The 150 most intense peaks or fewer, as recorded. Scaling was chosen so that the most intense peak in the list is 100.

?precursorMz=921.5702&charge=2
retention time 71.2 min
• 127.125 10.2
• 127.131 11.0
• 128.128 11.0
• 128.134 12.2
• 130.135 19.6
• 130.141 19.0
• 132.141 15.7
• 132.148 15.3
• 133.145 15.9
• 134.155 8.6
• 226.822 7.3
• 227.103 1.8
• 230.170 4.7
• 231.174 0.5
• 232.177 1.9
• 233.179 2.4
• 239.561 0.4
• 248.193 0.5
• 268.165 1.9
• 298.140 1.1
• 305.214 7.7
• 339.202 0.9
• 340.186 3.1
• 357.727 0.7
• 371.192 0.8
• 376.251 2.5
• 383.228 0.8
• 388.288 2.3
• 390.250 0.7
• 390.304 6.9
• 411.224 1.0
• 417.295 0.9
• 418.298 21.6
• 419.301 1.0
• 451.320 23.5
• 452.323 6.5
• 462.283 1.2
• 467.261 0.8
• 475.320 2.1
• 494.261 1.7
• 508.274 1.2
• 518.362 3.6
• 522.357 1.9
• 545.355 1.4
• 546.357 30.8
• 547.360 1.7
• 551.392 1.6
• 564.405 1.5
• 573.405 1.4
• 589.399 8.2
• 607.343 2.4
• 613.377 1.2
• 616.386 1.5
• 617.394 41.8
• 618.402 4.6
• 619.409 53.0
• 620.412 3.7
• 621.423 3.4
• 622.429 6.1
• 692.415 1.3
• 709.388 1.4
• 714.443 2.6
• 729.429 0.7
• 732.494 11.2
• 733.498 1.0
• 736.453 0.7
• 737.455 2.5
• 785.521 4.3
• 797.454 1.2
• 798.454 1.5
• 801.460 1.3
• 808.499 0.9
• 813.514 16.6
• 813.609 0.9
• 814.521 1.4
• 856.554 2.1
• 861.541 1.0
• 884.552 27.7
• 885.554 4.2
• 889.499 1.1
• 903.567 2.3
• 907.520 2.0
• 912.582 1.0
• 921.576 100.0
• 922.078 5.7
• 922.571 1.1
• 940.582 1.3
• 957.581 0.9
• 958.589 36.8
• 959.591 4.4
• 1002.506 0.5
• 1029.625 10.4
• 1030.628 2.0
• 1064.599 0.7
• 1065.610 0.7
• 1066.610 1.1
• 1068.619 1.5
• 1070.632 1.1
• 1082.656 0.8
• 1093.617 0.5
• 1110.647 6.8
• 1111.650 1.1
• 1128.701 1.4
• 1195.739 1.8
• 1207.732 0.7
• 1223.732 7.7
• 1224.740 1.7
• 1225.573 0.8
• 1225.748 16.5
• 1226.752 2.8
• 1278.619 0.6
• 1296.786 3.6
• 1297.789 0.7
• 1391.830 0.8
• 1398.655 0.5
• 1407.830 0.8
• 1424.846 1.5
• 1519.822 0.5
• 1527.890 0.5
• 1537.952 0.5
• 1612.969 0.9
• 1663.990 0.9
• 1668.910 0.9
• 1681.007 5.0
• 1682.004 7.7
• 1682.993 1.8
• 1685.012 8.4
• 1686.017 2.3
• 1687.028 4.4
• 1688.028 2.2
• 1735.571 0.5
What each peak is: 127.125 -> reporter, 127.131 -> reporter, 128.128 -> reporter, 128.134 -> reporter, 130.135 -> reporter, 130.141 -> reporter, 132.141 -> reporter, 132.148 -> reporter, 133.145 -> reporter, 134.155 -> reporter, 227.103 -> int PE, 268.165 -> int APV, 298.140 -> int APE, 305.214 -> cleaved tag, 339.202 -> int APVA, 340.186 -> int PEL, 390.304 -> a1, 411.224 -> int APEL, 418.298 -> b1, 419.301 -> b1 iso1, 451.320 -> y1, 452.323 -> y1 iso1, 494.261 -> int PVAPE, 508.274 -> int PELPA, 518.362 -> a2, 522.357 -> y2, 546.357 -> b2, 547.360 -> b2 iso1, 589.399 -> a3, 607.343 -> int PVAPEL, 613.377 -> y9^2, 617.394 -> b3, 618.402 -> b3 iso1, 619.409 -> y3, 620.412 -> y3 iso1, 714.443 -> b4, 732.494 -> y4, 733.498 -> y4 iso1, 785.521 -> a5, 813.514 -> b5, 814.521 -> b5 iso1, 856.554 -> a6, 861.541 -> y5, 884.552 -> b6, 885.554 -> b6 iso1, 921.576 -> precursor^2, 922.078 -> precursor^2 iso1, 940.582 -> y6-H2O, 958.589 -> y6, 959.591 -> y6 iso1, 1029.625 -> y7, 1030.628 -> y7 iso1, 1082.656 -> a8, 1093.617 -> b8-NH3, 1110.647 -> b8, 1111.650 -> b8 iso1, 1128.701 -> y8, 1195.739 -> a9, 1207.732 -> y9-H2O, 1223.732 -> b9, 1224.740 -> b9 iso1, 1225.748 -> y9, 1226.752 -> y9 iso1, 1296.786 -> y10, 1297.789 -> y10 iso1, 1391.830 -> b11, 1424.846 -> y11
Top hit: (+304.21)-LQAPVAPELPAK(+304.21)
How sure: secure
Not ruled out: -
Modified residues: a TMTpro tag on the N-terminus and a TMTpro tag on K12; Formula: C73[13C]14H146N16[15N]4O22; Monoisotopic mass: 1841.1272 Da; Precursor mass error: -0.7 ppm; Explained intensity: 85%; Cleavages seen: 11 of 11; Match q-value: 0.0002; Protein: Aconitate hydratase A (leuC, Q6MJJ3); Protein positions: 500-511; Residues the ladder does not order: none

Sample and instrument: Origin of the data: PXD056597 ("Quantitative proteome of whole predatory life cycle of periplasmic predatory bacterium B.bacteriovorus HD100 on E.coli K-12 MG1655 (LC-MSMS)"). Sampled organism(s): Bdellovibrio bacteriovorus HD100. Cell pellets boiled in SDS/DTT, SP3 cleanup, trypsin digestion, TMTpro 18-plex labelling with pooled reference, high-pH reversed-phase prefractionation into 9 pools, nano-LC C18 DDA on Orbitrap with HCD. Proteolysis: trypsin. For these measurements the instrument was Orbitrap Fusion Lumos.